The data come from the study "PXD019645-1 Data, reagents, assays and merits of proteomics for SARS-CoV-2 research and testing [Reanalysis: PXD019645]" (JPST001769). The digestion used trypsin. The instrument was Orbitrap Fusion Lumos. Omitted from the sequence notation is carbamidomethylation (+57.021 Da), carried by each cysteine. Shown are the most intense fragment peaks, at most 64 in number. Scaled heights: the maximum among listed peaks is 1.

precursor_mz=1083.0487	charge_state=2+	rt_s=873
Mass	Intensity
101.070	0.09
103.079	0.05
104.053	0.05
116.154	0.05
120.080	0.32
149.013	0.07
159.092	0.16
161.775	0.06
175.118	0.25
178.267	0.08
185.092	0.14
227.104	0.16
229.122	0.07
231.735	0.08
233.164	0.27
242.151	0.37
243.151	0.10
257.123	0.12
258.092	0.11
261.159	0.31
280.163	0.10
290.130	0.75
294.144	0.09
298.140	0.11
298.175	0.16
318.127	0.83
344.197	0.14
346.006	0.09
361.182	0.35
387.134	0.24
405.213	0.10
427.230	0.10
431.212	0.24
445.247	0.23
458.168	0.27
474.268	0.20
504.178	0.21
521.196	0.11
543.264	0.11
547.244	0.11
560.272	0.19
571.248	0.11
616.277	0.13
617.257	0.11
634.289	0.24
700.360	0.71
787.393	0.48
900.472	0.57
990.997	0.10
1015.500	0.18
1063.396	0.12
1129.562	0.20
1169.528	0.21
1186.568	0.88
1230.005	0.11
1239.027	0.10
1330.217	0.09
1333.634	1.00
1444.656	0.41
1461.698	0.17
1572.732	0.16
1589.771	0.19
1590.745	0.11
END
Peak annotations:
175.118  y1+
361.182  y3+
474.268  y4+
700.360  y6+
787.393  y7+
900.472  y8+
1015.500  y9+
1186.568  y11+
1333.634  y12+
1461.698  y13+
261.159  b2+
1444.656  y13-NH3+
1572.732  y14-NH3+
243.151  b2-H2O+
344.197  b3-H2O+
445.247  b4-H2O+
233.164  a2+
185.092  int(SP)
227.104  int(PE)
242.151  int(LQ)
257.123  int(QQ)
280.163  int(ISP-H2O)
298.175  int(ISP)
101.070  imm Q
120.080  imm F
Putative peptide: FLTTLQQFGNDISPEIGER
Probability correct: 0.99
Lower-ranked matches: none in contention
Error: +1.3 ppm
Explained intensity: 56%
Backbone bonds with an ion: 11 of 18
Neutral mass: 2164.083 Da
Order not shown by the fragments: F1-L2, T3-Q6, G9-N10, P14-E15, G17-E18